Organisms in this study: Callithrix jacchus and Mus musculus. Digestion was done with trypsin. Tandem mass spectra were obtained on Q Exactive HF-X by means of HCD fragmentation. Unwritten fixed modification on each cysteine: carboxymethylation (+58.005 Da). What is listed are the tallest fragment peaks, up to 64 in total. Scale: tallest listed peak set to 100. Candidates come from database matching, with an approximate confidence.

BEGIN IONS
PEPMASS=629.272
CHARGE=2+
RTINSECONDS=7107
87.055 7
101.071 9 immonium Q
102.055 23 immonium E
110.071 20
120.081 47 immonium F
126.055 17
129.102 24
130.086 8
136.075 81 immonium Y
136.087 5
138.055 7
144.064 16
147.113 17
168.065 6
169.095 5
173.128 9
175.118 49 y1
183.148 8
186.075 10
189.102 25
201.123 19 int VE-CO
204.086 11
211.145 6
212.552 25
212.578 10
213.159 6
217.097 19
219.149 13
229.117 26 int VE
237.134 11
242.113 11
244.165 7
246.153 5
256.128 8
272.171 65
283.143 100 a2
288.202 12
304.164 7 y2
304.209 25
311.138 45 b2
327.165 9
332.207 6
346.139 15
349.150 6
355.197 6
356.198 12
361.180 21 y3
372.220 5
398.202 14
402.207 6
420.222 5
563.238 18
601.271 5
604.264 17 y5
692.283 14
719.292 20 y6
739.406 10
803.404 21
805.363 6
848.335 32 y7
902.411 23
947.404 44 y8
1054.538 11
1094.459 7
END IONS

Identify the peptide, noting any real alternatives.
YFVEDQDGER - high

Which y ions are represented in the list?
y1, y2, y3, y5, y6, y7 and y8.

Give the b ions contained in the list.
b2.